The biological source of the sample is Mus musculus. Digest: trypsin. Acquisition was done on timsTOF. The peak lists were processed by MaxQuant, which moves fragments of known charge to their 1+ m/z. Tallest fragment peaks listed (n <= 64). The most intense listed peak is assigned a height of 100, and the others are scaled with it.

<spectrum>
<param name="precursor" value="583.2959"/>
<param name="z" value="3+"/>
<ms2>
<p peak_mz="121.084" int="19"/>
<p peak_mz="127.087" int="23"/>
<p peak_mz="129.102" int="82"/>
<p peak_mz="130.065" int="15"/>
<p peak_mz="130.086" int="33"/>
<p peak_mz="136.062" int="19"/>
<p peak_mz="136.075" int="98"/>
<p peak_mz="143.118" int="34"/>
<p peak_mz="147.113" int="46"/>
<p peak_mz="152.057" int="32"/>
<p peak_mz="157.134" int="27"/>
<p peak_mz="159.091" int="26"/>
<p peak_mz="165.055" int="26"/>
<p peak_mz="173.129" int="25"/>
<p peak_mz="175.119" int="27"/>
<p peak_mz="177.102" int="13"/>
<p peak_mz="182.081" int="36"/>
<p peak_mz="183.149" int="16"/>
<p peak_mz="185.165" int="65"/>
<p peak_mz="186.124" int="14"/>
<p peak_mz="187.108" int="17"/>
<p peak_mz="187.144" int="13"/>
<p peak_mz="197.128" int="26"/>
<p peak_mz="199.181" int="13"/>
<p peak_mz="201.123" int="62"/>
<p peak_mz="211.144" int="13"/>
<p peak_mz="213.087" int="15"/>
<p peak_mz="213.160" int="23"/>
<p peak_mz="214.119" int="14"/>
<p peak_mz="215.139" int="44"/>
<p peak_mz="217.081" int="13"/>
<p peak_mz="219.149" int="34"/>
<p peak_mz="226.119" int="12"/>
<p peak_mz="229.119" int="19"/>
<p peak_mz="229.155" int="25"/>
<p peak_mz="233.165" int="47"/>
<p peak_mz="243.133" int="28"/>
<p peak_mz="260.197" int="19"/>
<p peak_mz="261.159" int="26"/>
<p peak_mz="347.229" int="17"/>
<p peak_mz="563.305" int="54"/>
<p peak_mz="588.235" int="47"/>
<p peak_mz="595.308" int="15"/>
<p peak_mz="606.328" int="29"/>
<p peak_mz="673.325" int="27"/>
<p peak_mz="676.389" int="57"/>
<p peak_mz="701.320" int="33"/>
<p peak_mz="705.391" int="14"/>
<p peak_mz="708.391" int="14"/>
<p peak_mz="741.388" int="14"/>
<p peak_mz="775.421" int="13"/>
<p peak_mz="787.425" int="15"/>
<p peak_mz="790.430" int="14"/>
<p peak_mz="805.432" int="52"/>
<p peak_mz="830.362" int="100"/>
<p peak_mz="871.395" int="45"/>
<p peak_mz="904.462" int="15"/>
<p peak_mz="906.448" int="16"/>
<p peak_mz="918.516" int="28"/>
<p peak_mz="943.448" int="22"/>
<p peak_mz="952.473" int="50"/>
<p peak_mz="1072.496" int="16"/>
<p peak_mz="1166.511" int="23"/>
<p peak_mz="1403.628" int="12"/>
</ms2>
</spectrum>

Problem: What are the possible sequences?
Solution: SNRDDLELELSESLK
Match confidence: very high, 99%

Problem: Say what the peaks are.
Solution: {"129.102": "y1-18", "130.086": "y1-17", "147.113": "y1", "260.197": "y2", "347.229": "y3", "563.305": "y5", "588.235": "b5", "673.325": "a6", "676.389": "y6", "701.320": "b6", "787.425": "y7-18", "805.432": "y7", "830.362": "b7", "918.516": "y8", "943.448": "b8", "1072.496": "b9"}

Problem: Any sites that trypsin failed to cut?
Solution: Cleavage did not occur after R3; the total is 1.

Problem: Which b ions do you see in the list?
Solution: b5, b6, b7, b8 and b9.